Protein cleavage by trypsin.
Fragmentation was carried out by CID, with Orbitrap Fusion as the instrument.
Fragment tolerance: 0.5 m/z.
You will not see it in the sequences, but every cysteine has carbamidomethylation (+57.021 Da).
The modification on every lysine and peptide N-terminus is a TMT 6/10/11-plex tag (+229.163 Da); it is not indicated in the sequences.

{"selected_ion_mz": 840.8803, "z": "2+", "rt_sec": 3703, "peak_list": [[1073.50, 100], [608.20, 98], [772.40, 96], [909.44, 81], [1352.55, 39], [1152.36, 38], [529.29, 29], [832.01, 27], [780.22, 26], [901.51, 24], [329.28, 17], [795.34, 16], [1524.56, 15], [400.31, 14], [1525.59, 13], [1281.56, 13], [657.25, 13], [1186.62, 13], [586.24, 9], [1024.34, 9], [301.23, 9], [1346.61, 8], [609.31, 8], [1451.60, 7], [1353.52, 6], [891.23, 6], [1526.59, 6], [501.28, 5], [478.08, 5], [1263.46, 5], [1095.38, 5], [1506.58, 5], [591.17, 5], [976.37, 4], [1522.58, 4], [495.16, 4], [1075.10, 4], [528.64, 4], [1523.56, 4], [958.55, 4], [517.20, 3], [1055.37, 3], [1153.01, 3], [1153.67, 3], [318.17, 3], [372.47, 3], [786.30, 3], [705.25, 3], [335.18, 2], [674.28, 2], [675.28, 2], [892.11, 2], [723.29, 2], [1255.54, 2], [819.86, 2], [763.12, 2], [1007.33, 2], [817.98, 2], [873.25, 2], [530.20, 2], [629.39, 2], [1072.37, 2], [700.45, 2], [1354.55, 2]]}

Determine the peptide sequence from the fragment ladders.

The neutral mass of the precursor (m/z 840.8803, 2+) is 1679.746 Da.

y ladder, read from the C-terminal end, beginning with water plus a proton (19.018):
y2 335.18: +316.16 = a gap, perhaps C(+57.02) + R
y3 495.16: +159.98 = C(+57.02)
y4 608.20: +113.04 = L/I
y5 723.29: +115.09 = D
y6 780.22: +56.93 = G
y7 909.44: +129.22 = E
y8 1024.34: +114.90 = D
y9 1095.38: +71.04 = A
y10 1152.36: +56.98 = G
y11 1281.56: +129.20 = E
y12 1352.55: +70.99 = A
Last y -> MH+ (whole peptide): 328.20 = V with the terminal +229.16

Starting from a proton (1.007), the b series reads from the N-terminus:
b1 329.28: +328.27 = V with the terminal +229.16
b2 400.31: +71.03 = A
b3 529.29: +128.98 = E
b4 586.24: +56.95 = G
b5 657.25: +71.01 = A
b6 772.40: +115.15 = D
b7 901.51: +129.11 = E
b8 958.55: +57.04 = G
b9 1073.50: +114.95 = D
b10 1186.62: +113.12 = L/I
b11 1346.61: +159.99 = C(+57.02)
b12 1506.58: +159.97 = C(+57.02)
From the final b ion to the full peptide (MH+, water subtracted): 156.16 = R

The peptide in the match is VAEGADEGDLCCR, at 1679.745 Da by calculation. Caveat: nothing in these steps tells L from I.

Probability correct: 0.99
Fragment matches: 301.23 -> a1; 318.17 -> y2-NH3; 329.28 -> b1; 335.18 -> y2; 400.31 -> b2; 478.08 -> y3-NH3; 495.16 -> y3; 501.28 -> a3; 529.29 -> b3; 530.20 -> b3 isotope; 586.24 -> b4; 591.17 -> y4-NH3; 608.20 -> y4; 609.31 -> y4 isotope; 629.39 -> a5; 657.25 -> b5; 705.25 -> y5-H2O; 723.29 -> y5; 772.40 -> b6; 780.22 -> y6; 832.01 -> parent-H2O++; 901.51 -> b7; 909.44 -> y7; 958.55 -> b8; 1007.33 -> y8-NH3; 1024.34 -> y8; 1073.50 -> b9; 1095.38 -> y9; 1152.36 -> y10; 1186.62 -> b10; 1263.46 -> y11-H2O; 1281.56 -> y11; 1346.61 -> b11; 1352.55 -> y12; 1353.52 -> y12 isotope; 1506.58 -> b12